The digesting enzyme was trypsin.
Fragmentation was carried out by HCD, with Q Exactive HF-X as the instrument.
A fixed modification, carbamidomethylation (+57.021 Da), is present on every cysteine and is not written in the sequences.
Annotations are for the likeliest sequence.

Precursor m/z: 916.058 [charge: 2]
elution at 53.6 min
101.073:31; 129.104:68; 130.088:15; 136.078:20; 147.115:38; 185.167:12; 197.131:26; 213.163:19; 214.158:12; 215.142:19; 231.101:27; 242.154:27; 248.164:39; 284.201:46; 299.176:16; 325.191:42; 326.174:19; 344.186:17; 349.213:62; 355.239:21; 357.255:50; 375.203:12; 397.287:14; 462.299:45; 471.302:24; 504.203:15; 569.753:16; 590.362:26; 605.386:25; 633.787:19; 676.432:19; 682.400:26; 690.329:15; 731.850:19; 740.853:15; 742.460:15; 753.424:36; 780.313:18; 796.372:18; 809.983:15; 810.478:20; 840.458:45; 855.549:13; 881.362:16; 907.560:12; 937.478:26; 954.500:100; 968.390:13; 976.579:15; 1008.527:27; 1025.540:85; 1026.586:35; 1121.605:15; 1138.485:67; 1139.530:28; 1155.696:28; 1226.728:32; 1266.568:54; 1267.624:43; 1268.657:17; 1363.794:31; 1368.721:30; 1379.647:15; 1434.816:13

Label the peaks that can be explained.
y1 (147.115) | y3 (357.255) | y4 (471.302) | y7 (742.460) | y8 (855.549) | y11 (1155.696) | y12 (1226.728) | y13 (1363.794) | y13^2 (682.400) | y14 (1434.816) | y16^2 (809.983) | b2 (213.163) | b3 (284.201) | b4 (397.287) | b6 (605.386) | b7 (676.432) | b10 (976.579) | y1-H2O (129.104) | y1-NH3 (130.088) | a2 (185.167) | int INP (325.191) | int VALA (355.239) | y16^2 M+1 (810.478)

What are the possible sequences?
1) IVALAHASNVLGTINPIK, 99%

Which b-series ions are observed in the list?
b2, b3, b4, b6, b7 and b10.

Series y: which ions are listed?
y1, y3, y4, y7, y8, y11, y12, y13, y14 and y16.

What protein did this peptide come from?
Cysteine desulfurase (sufS, A0A1D2JWC2, Brochothrix thermosphacta), residues 165 to 182.

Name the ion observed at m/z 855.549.
The ion y8 accounts for m/z 855.549: the last 8 residues (LGTINPIK), charge 1+.